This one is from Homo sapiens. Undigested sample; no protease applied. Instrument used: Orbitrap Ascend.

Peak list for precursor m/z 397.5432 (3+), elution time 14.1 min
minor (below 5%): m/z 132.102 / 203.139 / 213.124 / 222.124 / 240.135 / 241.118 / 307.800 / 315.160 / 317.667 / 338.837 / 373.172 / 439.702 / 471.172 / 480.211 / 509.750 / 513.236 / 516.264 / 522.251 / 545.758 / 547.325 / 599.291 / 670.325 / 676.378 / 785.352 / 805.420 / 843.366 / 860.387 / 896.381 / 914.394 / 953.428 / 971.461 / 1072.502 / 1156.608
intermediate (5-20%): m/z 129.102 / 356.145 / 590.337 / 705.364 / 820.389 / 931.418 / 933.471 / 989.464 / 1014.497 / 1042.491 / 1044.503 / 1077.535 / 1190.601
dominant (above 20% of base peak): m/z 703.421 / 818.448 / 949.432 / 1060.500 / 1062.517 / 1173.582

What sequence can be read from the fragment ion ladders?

The precursor has m/z 397.5432 and charge 3+, which gives a neutral mass of 1189.608 Da.

y ions, from the C-terminus, starting at water plus a proton (19.018):
y1 132.102: +113.084 = L/I
y2 203.139: +71.037 = A
y? 547.325: +344.186 = an unread stretch
y? 703.421: +156.096 = R
y? 818.448: +115.027 = D
y? 933.471: +115.023 = D
y? 1062.517: +129.046 = E
Delta mass, final y ion to intact peptide (MH+): 128.10 = K

Combined: KEDDR(344.186 Da)AL. These steps give only the mass of each gap. Mass does not tell L from I, so L stands for either.

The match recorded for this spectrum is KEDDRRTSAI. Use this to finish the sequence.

The gap of 344.186 is RTS, calculated 344.181.
Calculated mass 1189.605 Da; observed 1189.608 Da.

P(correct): 0.99
Peak assignments:
m/z 132.102: y1
m/z 203.139: y2
m/z 240.135: b2-H2O
m/z 241.118: b2-NH3
m/z 356.145: b3-NH3
m/z 373.172: b3
m/z 471.172: b4-NH3
m/z 547.325: y5
m/z 703.421: y6
m/z 818.448: y7
m/z 933.471: y8
m/z 971.461: b8-NH3
m/z 1042.491: b9-NH3
m/z 1044.503: y9-H2O
m/z 1062.517: y9